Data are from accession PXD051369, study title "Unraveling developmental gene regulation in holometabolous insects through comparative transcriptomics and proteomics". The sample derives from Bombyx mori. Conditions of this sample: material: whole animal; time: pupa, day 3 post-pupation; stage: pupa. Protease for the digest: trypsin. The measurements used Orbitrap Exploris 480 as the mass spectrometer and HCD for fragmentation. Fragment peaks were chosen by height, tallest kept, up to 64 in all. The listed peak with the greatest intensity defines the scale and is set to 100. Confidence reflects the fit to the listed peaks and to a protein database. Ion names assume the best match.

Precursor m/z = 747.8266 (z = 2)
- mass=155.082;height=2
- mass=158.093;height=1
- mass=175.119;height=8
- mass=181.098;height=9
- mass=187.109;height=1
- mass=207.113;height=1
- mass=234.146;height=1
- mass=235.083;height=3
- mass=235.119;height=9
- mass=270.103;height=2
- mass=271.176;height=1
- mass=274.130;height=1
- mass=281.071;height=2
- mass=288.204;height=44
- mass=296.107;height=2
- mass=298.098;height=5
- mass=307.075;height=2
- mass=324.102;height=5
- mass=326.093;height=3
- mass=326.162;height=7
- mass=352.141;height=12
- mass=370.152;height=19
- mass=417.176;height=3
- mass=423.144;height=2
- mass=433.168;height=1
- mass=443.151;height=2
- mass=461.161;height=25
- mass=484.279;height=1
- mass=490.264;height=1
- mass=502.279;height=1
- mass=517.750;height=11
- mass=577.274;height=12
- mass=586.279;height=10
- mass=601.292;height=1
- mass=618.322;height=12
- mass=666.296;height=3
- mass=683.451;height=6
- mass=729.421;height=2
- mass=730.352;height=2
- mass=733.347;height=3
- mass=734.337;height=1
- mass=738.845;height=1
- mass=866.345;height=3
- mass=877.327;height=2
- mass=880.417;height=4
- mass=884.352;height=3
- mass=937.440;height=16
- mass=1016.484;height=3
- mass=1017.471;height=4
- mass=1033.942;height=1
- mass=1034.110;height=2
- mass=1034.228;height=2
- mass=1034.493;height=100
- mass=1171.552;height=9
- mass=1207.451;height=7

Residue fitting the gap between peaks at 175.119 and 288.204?
For a gap of 113.085, the match is leucine or isoleucine (L/I), with residue mass 113.084.

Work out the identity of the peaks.
m/z 175.119: y1 +R
m/z 288.204: y2 +L
m/z 490.264: y4 +SD
m/z 618.322: y5 +Q
m/z 733.347: y6 +D
m/z 880.417: y7 +F
m/z 937.440: y8 +G
m/z 1034.493: y9 +P
m/z 517.750: y9^2
m/z 1171.552: y10 +H
m/z 586.279: y10^2
m/z 666.296: y11^2 +C(+57.02)
m/z 324.102: b2 +YC(+57.02)
m/z 461.161: b3 +H
m/z 877.327: b7
m/z 1207.451: b10 +QSD
m/z 158.093: y1-NH3
m/z 271.176: y2-NH3
m/z 601.292: y5-NH3
m/z 1016.484: y9-H2O
m/z 1017.471: y9-NH3
m/z 577.274: y10-H2O^2
m/z 443.151: b3-H2O
m/z 296.107: a2
m/z 433.168: a3
m/z 155.082: internal PG
m/z 235.119: internal HP
m/z 270.103: internal C(+57.02)H-CO
m/z 298.098: internal C(+57.02)H
m/z 417.176: internal PGFD

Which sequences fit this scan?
{"YC(+57.02)HPGFDQSDLR": "99%"}